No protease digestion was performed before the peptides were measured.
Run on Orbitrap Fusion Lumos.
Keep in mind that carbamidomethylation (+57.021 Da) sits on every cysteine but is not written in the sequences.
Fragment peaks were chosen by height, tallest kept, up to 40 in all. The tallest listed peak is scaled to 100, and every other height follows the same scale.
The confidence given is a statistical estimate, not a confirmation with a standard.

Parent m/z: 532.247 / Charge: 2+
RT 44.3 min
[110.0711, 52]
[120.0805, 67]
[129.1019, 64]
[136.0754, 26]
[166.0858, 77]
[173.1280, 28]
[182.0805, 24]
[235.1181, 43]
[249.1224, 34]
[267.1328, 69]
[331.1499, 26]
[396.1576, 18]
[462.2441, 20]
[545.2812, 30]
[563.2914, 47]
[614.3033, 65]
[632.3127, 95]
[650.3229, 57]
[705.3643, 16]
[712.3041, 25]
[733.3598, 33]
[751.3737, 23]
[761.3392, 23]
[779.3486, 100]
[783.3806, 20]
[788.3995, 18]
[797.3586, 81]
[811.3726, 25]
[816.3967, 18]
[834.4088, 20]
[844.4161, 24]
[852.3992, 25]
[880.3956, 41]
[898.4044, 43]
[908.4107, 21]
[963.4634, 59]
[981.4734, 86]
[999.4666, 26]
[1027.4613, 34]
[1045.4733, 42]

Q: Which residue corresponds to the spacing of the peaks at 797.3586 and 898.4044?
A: A difference of 101.0458 is observed; it matches threonine (T), residue mass 101.0477.

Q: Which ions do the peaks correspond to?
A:
ion	m/z
Imm-H	110.0711
Imm-F	120.0805
y1	166.0858
b2	235.1181
y2-H2O	249.1224
y2	267.1328
b3-H2O	331.1499
y3-H2O	396.1576
b4	462.2441
b5-H2O	545.2812
b5	563.2914
b6-H2O	632.3127
b6	650.3229
b7-CH4SO	733.3598
b7-H2O	779.3486
b7	797.3586
b8-CH4SO	834.4088
b8-H2O	880.3956
b8	898.4044
y8-H2O	908.4107

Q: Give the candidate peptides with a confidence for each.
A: HPNLTSM[Oxidation]TF - 99%

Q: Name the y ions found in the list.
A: y1 and y2.

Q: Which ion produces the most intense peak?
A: m/z 779.3486 corresponds to b7-H2O, i.e. the first 7 residues (HPNLTSM), charge 1+ after loss of water.